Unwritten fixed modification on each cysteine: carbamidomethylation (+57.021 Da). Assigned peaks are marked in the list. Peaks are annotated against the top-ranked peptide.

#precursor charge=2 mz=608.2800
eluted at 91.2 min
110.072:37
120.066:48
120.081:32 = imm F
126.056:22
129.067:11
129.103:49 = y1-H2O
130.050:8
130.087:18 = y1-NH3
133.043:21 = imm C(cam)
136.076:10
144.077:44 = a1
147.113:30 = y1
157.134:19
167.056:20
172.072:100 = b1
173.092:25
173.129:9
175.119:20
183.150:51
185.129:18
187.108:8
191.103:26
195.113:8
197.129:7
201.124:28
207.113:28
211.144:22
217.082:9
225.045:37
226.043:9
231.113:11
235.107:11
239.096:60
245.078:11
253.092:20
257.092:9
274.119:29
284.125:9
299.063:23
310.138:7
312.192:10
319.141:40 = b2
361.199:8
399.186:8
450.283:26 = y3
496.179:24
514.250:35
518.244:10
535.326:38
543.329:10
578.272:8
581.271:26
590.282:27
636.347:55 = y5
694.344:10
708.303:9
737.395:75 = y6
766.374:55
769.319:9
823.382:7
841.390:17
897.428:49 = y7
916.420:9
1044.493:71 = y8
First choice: (carb)-QFCTGEFRK (very likely)
Mods: carbamylation on the N-terminus
Theoretical neutral mass: 1214.5502 Da
Mass error: -3.9 ppm
Backbone bonds with an ion: 6 of 8
Order taken from the database: G5-E6, F7-R8

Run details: Source organism: Homo sapiens. Experimental condition: strain: HEK293T; material: cells; method: Q Exactive, data-dependent MS/MS. Protease: trypsin. MS/MS fragmentation: HCD.